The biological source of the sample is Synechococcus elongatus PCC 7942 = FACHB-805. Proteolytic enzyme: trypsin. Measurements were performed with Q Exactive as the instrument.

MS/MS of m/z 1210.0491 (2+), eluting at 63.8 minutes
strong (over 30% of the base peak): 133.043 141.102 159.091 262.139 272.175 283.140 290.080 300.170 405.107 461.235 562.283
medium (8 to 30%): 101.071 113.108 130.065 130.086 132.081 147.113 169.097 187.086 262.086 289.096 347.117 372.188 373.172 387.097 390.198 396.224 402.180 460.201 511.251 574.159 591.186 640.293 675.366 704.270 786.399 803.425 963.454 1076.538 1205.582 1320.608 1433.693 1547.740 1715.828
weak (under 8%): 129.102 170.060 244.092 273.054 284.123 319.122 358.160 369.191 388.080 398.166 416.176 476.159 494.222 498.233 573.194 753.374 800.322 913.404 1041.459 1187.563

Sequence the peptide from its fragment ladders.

Precursor at m/z 1210.0491 and 2+, hence neutral mass 2418.084 Da.

y-ion ladder, read starting at the C-terminus, from H2O plus a proton (19.018):
y1 147.113: +128.095 = K
y2 262.139: +115.026 = D
y3 390.198: +128.059 = Q
y4 461.235: +71.037 = A
y5 562.283: +101.048 = T
y6 675.366: +113.083 = L/I
y7 803.425: +128.059 = Q
y8 963.454: +160.029 = C(+57.02)
y9 1076.538: +113.084 = L/I
y10 1205.582: +129.044 = E
y11 1320.608: +115.026 = D
y12 1433.693: +113.085 = L/I
y13 1547.740: +114.047 = N
y15 1715.828: +168.088 = possibly A + P
MH+ minus the last y ion: 703.26 = an open gap

b series, read from the N-terminus, starting from a proton (1.007):
b2 300.170: +299.163 = possibly L/I + W
b3 460.201: +160.031 = C(+57.02)
b5 704.270: +244.069 = possibly D + E, or M(+15.99) + P

Reading, N- to C-terminus: [gap 299.163]C[Carbamidomethyl][gap 244.069][gap 168.088]NLDELC[Carbamidomethyl]QLTAQDK (unresolved stretches are given as masses). I and L are not distinguished.

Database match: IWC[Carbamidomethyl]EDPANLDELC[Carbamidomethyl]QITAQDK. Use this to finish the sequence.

The gap of 299.163 is IW, calculated 299.163.
The gap of 244.069 is ED, calculated 244.070.
The gap of 168.088 is PA, calculated 168.090.
Whole peptide: calculated 2418.083 Da, measured 2418.084.

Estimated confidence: 98%
Identified fragments: immonium Q = 101.07, y1-H2O = 129.10, y1-NH3 = 130.09, immonium C(cam) = 133.04, int. PA-CO = 141.10, y1 = 147.11, immonium W = 159.09, int. PA = 169.10, int. QD = 244.09, int. C[Carbamidomethyl]E-CO = 262.09, y2 = 262.14, a2 = 272.18, int. PAN = 283.14, int. DPA = 284.12, int. C[Carbamidomethyl]Q = 289.10, int. C[Carbamidomethyl]E = 290.08, b2 = 300.17, int. WC[Carbamidomethyl]-CO = 319.12, int. WC[Carbamidomethyl] = 347.12, int. LDE = 358.16, y3-H2O = 372.19, y3-NH3 = 373.17, int. C[Carbamidomethyl]ED-H2O = 387.10, y3 = 390.20, int. PANL = 396.22, int. DPAN = 398.17, int. LC[Carbamidomethyl]Q = 402.18, int. C[Carbamidomethyl]ED = 405.11, int. TAQD = 416.18, b3 = 460.20, y4 = 461.24, int. WC[Carbamidomethyl]E = 476.16, int. PANLD = 511.25, y5 = 562.28, int. WC[Carbamidomethyl]ED = 591.19, int. PANLDE = 640.29, y6 = 675.37, b5 = 704.27, y7-NH3 = 786.40, y7 = 803.43, y8 = 963.45, y9 = 1076.54, y10-H2O = 1187.56, y10 = 1205.58, y11 = 1320.61, y12 = 1433.69, y13 = 1547.74, y15 = 1715.83